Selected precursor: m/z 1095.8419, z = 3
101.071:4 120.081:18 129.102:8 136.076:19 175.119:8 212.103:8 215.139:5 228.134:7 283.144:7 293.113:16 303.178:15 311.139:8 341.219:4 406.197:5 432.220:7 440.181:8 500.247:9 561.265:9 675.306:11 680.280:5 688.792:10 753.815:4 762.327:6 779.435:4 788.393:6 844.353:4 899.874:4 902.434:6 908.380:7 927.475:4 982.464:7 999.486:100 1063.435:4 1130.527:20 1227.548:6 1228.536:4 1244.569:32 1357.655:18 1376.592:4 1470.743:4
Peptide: ADN[Deamidated]NFN[Deamidated]KEQQNAFYEILNMPNLNEEQR
Est. probability: 0.25
Alternative assignments: ADNN[Deamidated]FN[Deamidated]KEQQNAFYEILNMPNLNEEQR (0.25); ADN[Deamidated]N[Deamidated]FNKEQQNAFYEILNMPNLNEEQR (0.20)
Interpreted peaks (best match): imm. Q = 101.071, imm. F = 120.081, imm. Y = 136.076, y1 = 175.119, int. PN = 212.103, int. LN = 228.134, int. FY-28 = 283.144, int. YE = 293.113, y2 = 303.178, int. FY = 311.139, int. ILN = 341.219, int. YEI = 406.197, y3 = 432.220, int. FYE = 440.181, y8^2 = 500.247, y4 = 561.265, y5 = 675.306, b12-17^2 = 680.280, b12^2 = 688.792, b13-17^2 = 753.815, b13^2 = 762.327, y6 = 788.393, b15-17^2 = 899.874, y7 = 902.434, b15^2 = 908.380, y8-17 = 982.464, y8 = 999.486, b9 = 1063.435, y9 = 1130.527, y10-17 = 1227.548, y10 = 1244.569, y11 = 1357.655, y12 = 1470.743

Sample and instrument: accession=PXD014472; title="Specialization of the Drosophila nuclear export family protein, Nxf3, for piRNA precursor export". Species: Drosophila melanogaster. Ovaries from about 100 w1118 flies lysed in RIPA buffer, Nxf3 immunoprecipitated with an antibody on protein A/G magnetic beads, trypsin-digested on beads, analysed on a Q Exactive HF and searched with SequestHT in Proteome Discoverer 2.2. Experimental condition: strain: w1118; material: ovary; genotype: wild type (control); time: 3-5 days old; treatment: Nxf3 immunoprecipitation; extract: anti-Nxf3 immunoprecipitate, on-bead trypsin digest. enzyme=trypsin. Acquisition: HCD on Q Exactive HF.